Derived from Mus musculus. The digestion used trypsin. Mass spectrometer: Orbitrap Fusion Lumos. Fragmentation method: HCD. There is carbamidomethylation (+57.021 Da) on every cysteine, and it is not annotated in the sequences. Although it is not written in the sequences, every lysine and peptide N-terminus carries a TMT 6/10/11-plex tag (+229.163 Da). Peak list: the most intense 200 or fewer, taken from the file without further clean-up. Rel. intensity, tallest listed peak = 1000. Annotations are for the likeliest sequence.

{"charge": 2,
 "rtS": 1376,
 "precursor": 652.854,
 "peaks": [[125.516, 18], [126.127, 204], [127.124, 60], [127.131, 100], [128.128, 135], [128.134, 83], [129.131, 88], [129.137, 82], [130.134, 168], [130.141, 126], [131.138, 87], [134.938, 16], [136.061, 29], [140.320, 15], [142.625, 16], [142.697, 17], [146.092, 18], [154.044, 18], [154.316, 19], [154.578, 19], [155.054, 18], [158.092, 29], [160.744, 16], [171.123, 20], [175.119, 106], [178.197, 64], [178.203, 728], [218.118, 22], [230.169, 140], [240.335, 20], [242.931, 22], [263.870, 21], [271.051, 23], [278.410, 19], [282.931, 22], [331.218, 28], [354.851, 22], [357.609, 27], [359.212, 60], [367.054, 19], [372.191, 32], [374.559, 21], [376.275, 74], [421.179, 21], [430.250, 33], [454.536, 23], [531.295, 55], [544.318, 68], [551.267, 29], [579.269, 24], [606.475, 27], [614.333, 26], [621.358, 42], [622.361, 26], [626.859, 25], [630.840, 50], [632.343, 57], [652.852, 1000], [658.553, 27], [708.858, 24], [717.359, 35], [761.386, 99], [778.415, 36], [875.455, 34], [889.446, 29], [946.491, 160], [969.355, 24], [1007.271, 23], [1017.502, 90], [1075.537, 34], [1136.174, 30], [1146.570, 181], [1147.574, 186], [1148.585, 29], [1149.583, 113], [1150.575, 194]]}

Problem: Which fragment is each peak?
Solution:
175.119	y1
544.318	y4
875.455	y7
946.491	y8
359.212	b1
430.250	b2
531.295	b3
632.343	b4
761.386	b5
889.446	b6
1017.502	b7
158.092	y1-17
614.333	b4-18
331.218	a1
652.852	parent^2
230.169	whole tag
126.127	tag reporter
127.124	tag reporter
127.131	tag reporter
128.128	tag reporter
128.134	tag reporter
129.131	tag reporter
129.137	tag reporter
130.134	tag reporter
130.141	tag reporter
131.138	tag reporter

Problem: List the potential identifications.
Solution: EATTEQQLR
Estimated confidence: 99%

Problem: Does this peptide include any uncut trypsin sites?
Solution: It has none.